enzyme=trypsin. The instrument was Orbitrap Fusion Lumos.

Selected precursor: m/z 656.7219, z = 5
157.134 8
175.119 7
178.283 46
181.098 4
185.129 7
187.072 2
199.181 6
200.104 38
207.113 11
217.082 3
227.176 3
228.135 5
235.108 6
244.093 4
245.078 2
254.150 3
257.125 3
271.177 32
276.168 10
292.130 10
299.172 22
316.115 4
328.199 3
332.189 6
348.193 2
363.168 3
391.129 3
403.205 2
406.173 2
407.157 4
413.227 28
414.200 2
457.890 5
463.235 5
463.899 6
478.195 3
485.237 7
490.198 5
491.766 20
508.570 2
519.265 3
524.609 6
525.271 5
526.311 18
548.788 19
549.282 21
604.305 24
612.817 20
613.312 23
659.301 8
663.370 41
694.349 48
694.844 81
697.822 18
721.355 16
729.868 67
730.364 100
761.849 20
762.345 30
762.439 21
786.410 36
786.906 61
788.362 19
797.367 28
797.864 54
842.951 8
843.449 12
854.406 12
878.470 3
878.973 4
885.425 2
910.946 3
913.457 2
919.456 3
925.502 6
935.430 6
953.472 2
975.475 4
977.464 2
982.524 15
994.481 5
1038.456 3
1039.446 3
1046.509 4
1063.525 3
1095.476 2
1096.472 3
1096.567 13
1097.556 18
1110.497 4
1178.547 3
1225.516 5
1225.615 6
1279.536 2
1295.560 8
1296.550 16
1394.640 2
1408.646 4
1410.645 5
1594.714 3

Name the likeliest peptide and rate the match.
* DAIGEGM(+15.99)VFKDTDEALLAYQNGYVHLHTR, probability 98%

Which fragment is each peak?
730.36,y12^2 isotope
694.84,y11^2 isotope
729.87,y12^2
786.91,y13^2 isotope
694.35,y11^2
663.37,y5
786.41,y13^2
413.23,y3
604.31,y10-17^2
762.44,y6
491.77,y8^2
612.82,y10^2
548.79,y9^2
526.31,y4
721.36,y12-17^2
982.52,y8
1096.57,y9
843.45,y14^2 isotope
276.17,y2
842.95,y14^2
175.12,y1
524.61,y13^3
332.19,y5^2
925.50,y7
463.24,y11^3
878.97,y15^2 isotope
244.09,GEG internal
316.12,DEA internal
1046.51,b10-18
363.17,AYQ internal
878.47,y15^2
391.13,GEGM(+15.99) internal
348.19,LAY internal
187.07,b2
406.17,YQN internal

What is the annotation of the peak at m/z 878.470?
You are looking at y15^2 at m/z 878.470, which corresponds to the last 15 residues (ALLAYQNGYVHLHTR), charge 2+.

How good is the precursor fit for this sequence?
+2.0 ppm, based on a calculated m/z of 656.7206.